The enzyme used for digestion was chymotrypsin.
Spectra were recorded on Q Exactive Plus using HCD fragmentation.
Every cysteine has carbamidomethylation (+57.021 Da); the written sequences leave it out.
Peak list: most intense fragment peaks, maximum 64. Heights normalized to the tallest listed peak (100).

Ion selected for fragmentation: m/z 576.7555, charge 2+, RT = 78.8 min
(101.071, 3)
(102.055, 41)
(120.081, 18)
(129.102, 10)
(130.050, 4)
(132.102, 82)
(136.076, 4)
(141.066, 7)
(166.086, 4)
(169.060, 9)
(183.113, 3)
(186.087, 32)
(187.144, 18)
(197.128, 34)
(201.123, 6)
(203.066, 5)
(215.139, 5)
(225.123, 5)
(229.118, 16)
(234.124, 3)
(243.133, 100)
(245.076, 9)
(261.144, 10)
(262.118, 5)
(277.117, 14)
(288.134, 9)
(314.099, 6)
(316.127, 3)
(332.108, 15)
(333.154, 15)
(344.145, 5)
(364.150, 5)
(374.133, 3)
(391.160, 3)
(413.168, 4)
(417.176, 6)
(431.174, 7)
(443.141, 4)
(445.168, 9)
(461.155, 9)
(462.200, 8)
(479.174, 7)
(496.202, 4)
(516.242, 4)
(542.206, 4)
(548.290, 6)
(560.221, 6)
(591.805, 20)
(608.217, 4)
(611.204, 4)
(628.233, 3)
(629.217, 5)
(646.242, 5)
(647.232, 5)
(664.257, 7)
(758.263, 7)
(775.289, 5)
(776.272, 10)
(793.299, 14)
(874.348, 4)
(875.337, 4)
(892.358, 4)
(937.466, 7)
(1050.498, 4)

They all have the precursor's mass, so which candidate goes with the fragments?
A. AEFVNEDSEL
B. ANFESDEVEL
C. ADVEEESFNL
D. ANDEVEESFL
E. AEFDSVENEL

B. b and y ions matched: 3 for A, 8 for B, 1 for C, 3 for D and 3 for E.

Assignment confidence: 99%
Peak assignments: y2-18 243.133, y1 132.102, Imm-E 102.055, b2 186.087, Imm-F 120.081, int EV 229.118, b3 333.154, int ESD 332.108, int FE 277.117, b7 793.299, b7-17 776.272, y2 261.144, b2-17 169.060, int DE 245.076, b4-17 445.168, b4 462.200, int FESD 479.174, b6 664.257, int SDEV 431.174, int EV-28 201.123, int ESD-18 314.099, int SD 203.066, b6-17 647.232, int NF 262.118, b7-18 775.289, int DEV 344.145, int FES 364.150, b6-18 646.242, b8 892.358, b8-17 875.337, b8-18 874.348, int NFE 391.160, int NF-28 234.124, b3-17 316.127